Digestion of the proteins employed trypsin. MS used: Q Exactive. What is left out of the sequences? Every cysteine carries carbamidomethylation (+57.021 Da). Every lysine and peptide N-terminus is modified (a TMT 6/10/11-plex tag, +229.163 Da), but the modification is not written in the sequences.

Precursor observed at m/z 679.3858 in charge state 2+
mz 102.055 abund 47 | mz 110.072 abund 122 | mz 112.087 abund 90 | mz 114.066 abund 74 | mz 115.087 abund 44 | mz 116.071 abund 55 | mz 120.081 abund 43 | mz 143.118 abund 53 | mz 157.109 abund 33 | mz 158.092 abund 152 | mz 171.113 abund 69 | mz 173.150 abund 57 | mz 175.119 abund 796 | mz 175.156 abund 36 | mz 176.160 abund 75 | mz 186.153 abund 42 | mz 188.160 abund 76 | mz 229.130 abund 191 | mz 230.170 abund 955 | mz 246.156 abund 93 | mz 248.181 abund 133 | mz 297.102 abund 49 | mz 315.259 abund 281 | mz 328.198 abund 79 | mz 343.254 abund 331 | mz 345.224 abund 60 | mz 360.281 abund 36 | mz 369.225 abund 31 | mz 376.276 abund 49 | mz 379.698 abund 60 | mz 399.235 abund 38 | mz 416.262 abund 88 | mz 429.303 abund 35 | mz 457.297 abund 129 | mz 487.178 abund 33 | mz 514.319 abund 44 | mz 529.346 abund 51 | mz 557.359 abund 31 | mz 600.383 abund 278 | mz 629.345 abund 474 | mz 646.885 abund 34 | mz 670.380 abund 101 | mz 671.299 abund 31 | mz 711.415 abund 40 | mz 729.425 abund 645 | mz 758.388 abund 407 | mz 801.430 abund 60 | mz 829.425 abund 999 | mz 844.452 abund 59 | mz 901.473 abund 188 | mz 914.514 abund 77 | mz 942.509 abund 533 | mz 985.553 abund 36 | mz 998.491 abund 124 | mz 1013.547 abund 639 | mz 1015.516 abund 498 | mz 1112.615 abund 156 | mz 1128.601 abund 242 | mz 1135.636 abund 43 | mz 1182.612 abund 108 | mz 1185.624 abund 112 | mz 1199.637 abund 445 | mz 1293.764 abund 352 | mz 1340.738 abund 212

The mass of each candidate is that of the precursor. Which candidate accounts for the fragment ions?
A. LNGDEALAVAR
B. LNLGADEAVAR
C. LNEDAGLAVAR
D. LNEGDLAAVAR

Choice A (LNGDEALAVAR). Per candidate, the matched b and y ions number 19 for A, 11 for B, 13 for C and 13 for D.

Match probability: 99%
Matched peaks:
102.055 imm(E)
112.087 imm(R-NH3)
143.118 AV-CO internal
157.109 y1-H2O+
158.092 y1-NH3+
171.113 AV internal
175.119 y1+
229.130 y2-NH3+
230.170 cleaved tag
246.156 y2+
315.259 a1+
328.198 y3-NH3+
343.254 b1+
345.224 y3+
399.235 y4-NH3+
416.262 y4+
429.303 a2+
457.297 b2+
514.319 b3+
529.346 y5+
600.383 y6+
629.345 b4+
670.380 precursor-H2O++
711.415 y7-H2O+
729.425 y7+
758.388 b5+
801.430 a6+
829.425 b6+
844.452 y8+
901.473 y9+
914.514 a7+
942.509 b7+
985.553 a8+
998.491 y10-NH3+
1013.547 b8+
1015.516 y10+
1112.615 b9+